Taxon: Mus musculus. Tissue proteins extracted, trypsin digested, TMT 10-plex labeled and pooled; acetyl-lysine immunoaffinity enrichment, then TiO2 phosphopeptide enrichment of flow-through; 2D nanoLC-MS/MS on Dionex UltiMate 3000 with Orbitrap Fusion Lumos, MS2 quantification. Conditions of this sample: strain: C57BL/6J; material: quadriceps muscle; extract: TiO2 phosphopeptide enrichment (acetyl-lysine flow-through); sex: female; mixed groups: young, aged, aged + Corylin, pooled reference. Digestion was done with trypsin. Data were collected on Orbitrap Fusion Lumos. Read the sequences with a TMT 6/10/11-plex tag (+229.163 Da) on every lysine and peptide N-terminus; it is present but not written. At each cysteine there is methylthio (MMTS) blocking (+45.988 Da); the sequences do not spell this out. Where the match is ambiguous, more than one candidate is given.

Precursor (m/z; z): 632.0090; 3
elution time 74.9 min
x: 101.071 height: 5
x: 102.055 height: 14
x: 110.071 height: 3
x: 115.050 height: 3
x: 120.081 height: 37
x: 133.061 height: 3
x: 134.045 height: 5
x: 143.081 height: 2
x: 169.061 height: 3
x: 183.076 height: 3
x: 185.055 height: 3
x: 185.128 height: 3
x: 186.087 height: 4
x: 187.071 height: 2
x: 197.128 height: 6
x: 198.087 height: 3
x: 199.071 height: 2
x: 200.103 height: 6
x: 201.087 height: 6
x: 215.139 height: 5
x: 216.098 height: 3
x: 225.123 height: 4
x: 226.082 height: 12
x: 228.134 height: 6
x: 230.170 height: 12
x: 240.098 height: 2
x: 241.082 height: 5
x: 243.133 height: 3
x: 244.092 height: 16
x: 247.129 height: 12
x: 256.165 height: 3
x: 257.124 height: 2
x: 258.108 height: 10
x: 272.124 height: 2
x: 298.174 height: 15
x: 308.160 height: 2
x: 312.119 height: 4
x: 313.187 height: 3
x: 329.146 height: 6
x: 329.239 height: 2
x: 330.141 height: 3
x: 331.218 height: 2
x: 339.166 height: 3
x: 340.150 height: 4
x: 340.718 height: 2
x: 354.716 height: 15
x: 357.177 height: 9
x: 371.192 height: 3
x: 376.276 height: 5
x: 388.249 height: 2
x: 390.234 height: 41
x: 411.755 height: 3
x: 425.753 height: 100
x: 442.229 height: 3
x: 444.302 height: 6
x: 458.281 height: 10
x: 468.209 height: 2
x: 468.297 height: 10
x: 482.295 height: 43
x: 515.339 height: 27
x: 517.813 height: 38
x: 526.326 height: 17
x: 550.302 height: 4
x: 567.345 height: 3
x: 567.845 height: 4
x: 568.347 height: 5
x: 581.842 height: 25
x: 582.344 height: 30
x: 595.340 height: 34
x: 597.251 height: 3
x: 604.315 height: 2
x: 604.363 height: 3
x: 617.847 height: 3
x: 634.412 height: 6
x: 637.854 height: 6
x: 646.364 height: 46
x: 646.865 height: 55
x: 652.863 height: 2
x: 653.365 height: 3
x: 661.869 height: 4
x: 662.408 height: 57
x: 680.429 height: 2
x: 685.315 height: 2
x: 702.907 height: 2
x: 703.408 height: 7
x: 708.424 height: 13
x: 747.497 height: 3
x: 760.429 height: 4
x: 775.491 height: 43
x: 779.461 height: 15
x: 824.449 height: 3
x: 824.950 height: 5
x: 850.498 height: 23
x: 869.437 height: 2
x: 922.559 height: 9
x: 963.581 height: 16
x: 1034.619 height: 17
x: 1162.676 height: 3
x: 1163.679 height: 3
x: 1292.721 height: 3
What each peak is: 134.045 -> y1 +D, 247.129 -> y2 +L, 329.239 -> b1 +V, 458.281 -> b2 +E, 595.340 -> b3 +H, 298.174 -> b3^2, 708.424 -> b4 +I, 354.716 -> b4^2, 779.461 -> b5 +A, 390.234 -> b5^2, 850.498 -> b6 +A, 425.753 -> b6^2, 963.581 -> b7 +L, 482.295 -> b7^2, 1034.619 -> b8 +A, 517.813 -> b8^2, 1162.676 -> b9 +Q, 581.842 -> b9^2, 646.364 -> b10^2 +E, 702.907 -> b11^2 +L, 824.449 -> b13^2 +NE, 637.854 -> b10-17^2, 567.345 -> a3, 680.429 -> a4, 143.081 -> int. AA, 185.128 -> int. IA, 200.103 -> int. AQ, 215.139 -> int. EL-28, 216.098 -> int. NE-28, 225.123 -> int. EL-18, 226.082 -> int. NE-18, 228.134 -> int. LN, 240.098 -> int. QE-18, 243.133 -> int. EL, 244.092 -> int. NE, 256.165 -> int. IAA, 258.108 -> int. QE, 313.187 -> int. LAQ, 329.146 -> int. AQE, 339.166 -> int. ELN-18, 357.177 -> int. ELN, 371.192 -> int. QEL, 442.229 -> int. LAQE, 101.071 -> imm. Q, 102.055 -> imm. E, 110.071 -> imm. H, 230.170 -> whole tag, 582.344 -> b9^2 13C, 646.865 -> b10^2 13C, 824.950 -> b13^2 13C, 1163.679 -> b9 13C
Ranked matches:
  VEHIAALAQELNELD - very high
Error: +0.3 ppm; Bond coverage: 13 of 14; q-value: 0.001; Protein: Alpha-actinin-3 (Actn3, O88990); Residues: 464-478; Neutral mass: 1893.005 Da; Stretches of unproven order: N12-E13